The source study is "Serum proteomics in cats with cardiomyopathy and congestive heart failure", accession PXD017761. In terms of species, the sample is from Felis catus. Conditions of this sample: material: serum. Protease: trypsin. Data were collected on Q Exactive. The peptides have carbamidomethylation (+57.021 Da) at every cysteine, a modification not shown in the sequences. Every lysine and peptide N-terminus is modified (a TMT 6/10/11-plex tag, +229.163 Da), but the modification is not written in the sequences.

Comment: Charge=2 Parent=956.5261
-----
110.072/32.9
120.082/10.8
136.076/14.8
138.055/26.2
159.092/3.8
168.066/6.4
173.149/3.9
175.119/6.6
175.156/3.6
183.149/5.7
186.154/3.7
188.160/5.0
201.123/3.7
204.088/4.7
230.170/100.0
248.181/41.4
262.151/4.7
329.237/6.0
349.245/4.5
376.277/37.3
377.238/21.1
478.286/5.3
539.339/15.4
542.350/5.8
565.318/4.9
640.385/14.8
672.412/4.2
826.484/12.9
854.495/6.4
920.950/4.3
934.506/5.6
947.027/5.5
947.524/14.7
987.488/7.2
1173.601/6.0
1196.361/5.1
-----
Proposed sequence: FTSSSFTVSVTYK (confidence 99%)
Mods: only the fixed ones; Chemical formula: C83[13C]8H140N16[15N]2O26; Error: -1.0 ppm; Source protein: Pregnancy zone protein-like (PZP, A0ABI7YCX2); Organism: Felis catus; Precursor neutral mass: 1911.038 Da; Residues the ladder does not order: S4-T7
Annotation: 120.082 imm F, 136.076 imm Y, 230.170 intact tag, 349.245 a1, 376.277 y1, 377.238 b1, 478.286 b2, 539.339 y2, 565.318 b3, 640.385 y3, 826.484 y5, 947.524 precursor-18(2+), 987.488 b7, 1173.601 b9